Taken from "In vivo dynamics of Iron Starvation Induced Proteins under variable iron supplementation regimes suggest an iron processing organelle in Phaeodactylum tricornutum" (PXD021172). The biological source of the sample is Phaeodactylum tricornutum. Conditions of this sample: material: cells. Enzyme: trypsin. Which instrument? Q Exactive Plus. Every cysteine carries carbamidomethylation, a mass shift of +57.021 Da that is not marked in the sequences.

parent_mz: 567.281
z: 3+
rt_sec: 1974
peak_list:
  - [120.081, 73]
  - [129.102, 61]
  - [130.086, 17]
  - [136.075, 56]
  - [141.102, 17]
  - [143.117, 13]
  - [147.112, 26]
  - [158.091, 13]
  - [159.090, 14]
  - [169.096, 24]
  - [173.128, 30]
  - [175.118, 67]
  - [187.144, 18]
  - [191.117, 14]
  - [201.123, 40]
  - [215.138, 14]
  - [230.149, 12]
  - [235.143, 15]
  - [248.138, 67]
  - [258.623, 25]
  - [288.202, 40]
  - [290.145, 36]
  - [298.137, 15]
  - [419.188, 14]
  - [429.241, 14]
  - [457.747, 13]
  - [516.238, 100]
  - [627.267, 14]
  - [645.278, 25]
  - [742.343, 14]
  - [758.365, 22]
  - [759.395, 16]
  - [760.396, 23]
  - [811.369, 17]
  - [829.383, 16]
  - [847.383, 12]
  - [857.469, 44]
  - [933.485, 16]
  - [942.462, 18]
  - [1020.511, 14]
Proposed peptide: YVVHNESLLEPEDR
Probability correct: 99%
Modifications: none | Calculated mass: 1698.8213 Da | Intensity explained: 47% | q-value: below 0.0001 | Protein: Uncharacterized protein (PTTT1_LOCUS33037, A0A8J9SCT9) | Residues: 281-294 | Residues the ladder does not order: Y1-E6
Assignments:
mz,ion
136.075,imm. Y
158.091,y(1)-NH3
173.128,internal SL-CO
175.118,y(1)
201.123,internal SL
235.143,a(2)
258.623,y(4) 2+
290.145,y(2)
419.188,y(3)
516.238,y(4)
627.267,y(5)-H2O
645.278,y(5)
742.343,b(6)
758.365,y(6)
811.369,b(7)-H2O
829.383,b(7)
942.462,b(8)